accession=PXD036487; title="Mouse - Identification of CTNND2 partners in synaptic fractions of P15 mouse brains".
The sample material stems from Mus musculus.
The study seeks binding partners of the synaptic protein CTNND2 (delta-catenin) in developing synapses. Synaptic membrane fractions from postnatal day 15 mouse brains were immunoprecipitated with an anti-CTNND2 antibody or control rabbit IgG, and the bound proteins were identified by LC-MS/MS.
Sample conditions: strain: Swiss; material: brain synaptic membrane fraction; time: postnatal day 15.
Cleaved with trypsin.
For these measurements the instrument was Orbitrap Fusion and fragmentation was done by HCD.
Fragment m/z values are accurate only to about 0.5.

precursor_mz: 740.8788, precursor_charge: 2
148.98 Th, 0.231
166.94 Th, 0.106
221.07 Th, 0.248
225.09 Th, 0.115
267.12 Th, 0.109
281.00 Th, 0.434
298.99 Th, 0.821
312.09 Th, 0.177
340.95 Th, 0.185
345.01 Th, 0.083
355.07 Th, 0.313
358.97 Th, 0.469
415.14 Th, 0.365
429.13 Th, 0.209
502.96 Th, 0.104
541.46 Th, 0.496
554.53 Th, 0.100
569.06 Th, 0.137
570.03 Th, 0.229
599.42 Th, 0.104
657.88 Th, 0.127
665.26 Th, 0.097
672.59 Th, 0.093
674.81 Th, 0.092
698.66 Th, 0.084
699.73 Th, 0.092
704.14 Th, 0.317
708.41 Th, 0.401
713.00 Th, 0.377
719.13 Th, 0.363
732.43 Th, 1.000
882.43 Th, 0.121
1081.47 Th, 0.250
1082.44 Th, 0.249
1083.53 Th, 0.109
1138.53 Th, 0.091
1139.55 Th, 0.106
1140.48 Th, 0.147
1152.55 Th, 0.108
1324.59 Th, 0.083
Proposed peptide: RLEAENGPTPSPGR (90%)
Monoisotopic mass: 1479.7430 Da; Precursor mass error: +0.0 ppm; Backbone bonds with an ion: 5 of 13; Protein match: 3',5'-cyclic-AMP phosphodiesterase 4A (Pde4a, O89084); Position in protein: 102-115; Neutral mass: 1479.743 Da
Peak labels: y9 = 882.43 | y11^2+ = 541.46 | y13 = 1324.59 | b5 = 599.42 | b6 = 713.00 | b11 = 1152.55 | y3-NH3 = 312.09